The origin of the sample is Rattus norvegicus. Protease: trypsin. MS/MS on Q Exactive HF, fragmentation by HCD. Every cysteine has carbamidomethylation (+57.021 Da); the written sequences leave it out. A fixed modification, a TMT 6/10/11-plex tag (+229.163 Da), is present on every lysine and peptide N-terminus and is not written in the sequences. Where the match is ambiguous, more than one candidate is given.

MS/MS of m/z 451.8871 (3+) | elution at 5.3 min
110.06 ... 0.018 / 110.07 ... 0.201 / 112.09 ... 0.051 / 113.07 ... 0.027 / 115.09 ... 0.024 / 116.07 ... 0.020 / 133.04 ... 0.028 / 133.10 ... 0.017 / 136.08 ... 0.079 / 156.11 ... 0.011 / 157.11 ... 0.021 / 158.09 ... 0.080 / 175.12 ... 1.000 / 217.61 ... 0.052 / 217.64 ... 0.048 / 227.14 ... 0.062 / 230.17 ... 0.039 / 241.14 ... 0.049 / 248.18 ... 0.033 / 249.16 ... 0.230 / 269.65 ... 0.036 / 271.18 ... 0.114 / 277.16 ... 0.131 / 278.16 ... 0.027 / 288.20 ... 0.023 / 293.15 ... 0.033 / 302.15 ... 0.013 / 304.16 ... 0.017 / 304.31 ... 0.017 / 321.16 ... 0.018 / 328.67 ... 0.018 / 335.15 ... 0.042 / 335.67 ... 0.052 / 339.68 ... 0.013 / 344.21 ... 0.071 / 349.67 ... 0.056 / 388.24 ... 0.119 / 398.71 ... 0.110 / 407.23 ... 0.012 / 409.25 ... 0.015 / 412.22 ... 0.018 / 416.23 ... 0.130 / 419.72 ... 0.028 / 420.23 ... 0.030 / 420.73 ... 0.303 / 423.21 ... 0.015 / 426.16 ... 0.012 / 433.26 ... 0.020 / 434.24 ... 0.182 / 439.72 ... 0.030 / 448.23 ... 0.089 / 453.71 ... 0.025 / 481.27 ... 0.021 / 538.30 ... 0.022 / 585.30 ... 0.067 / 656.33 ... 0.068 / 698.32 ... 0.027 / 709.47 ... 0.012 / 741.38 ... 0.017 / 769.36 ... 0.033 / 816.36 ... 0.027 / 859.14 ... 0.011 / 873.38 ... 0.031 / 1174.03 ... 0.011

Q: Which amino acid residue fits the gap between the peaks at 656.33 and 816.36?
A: The separation is 160.03, consistent with cysteine (C) with carbamidomethylation at residue mass 160.03.

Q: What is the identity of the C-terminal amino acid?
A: It is arginine (R).

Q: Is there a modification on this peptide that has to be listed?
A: No modification to report.

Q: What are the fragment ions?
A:
175.12,y1
335.15,y2
448.23,y3
585.30,y4
293.15,y4²⁺
656.33,y5
328.67,y5²⁺
816.36,y6
873.38,y7
344.21,b1
481.27,b2
241.14,b2²⁺
538.30,b3
269.65,b3²⁺
698.32,b4
349.67,b4²⁺
769.36,b5
453.71,b6²⁺
157.11,y1-H2O
158.09,y1-NH3
426.16,int HGCA
110.07,imm. H
112.09,imm. R-NH3
133.04,imm. C(cam)
230.17,cleaved tag

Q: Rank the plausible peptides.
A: {"NHGCAHICR": 0.99}

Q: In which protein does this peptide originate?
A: Signal peptide, CUB domain and EGF like domain containing 3 (Scube3, A0A8I6A3P6), residues 467 to 475 (not unique: other genes encoding it, 1).